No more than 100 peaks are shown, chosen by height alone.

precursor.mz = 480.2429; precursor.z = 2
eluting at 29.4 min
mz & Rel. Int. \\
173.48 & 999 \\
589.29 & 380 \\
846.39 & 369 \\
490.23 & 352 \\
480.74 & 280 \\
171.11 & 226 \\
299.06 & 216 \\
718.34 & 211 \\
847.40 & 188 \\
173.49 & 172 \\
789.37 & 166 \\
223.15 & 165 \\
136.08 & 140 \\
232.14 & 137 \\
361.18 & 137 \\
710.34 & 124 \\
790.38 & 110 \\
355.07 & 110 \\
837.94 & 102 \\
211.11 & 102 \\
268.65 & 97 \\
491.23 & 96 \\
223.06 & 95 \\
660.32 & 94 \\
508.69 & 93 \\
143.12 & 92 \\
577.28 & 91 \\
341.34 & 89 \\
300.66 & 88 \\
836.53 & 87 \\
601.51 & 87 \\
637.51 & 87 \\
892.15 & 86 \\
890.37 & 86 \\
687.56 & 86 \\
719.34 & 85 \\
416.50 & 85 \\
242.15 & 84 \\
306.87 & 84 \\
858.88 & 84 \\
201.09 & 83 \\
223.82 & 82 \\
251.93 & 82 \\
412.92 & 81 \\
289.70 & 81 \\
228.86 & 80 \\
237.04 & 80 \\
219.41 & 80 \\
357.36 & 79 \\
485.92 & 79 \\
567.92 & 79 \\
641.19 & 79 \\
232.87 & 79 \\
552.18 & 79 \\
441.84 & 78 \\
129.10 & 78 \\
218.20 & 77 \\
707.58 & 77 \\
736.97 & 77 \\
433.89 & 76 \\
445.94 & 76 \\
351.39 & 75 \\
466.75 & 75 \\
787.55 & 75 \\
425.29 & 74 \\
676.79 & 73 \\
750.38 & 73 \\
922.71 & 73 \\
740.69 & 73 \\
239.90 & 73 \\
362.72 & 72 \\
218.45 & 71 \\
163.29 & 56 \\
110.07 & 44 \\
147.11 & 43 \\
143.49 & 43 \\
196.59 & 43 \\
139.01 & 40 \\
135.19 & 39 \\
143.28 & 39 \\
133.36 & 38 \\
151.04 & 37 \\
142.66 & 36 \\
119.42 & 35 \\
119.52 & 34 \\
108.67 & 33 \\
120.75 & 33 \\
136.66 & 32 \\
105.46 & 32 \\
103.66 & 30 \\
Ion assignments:
232.14	y2
361.18	y3
490.23	y4
589.29	y5
718.34	y6
789.37	y7
846.39	y8
171.11	b2
242.15	b3
710.34	b7-H2O
143.12	a2
491.23	y4 iso1
719.34	y6 iso1
790.38	y7 iso1
847.40	y8 iso1
Possible identities: {"LGAEVEEGR": 0.99}
Mods: none
Calculated mass: 958.4720 Da
Error: -0.8 ppm
Matched intensity: 29%
Bonds covered: 7 of 8
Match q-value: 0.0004
Protein match: 3-phosphoshikimate 1-carboxyvinyltransferase (CHLRE_03g181300v5, A8JH48)
Residues: 436-444
Species: Chlamydomonas reinhardtii
Precursor neutral mass: 958.471 Da

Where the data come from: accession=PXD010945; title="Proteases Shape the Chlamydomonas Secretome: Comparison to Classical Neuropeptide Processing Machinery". Source species: Chlamydomonas reinhardtii. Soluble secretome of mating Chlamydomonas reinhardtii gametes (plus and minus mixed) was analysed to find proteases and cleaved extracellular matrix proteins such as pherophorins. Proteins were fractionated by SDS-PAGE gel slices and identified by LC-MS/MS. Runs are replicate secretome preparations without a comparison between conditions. Proteolysis: trypsin. Fragmentation by HCD; spectra measured on Orbitrap Fusion.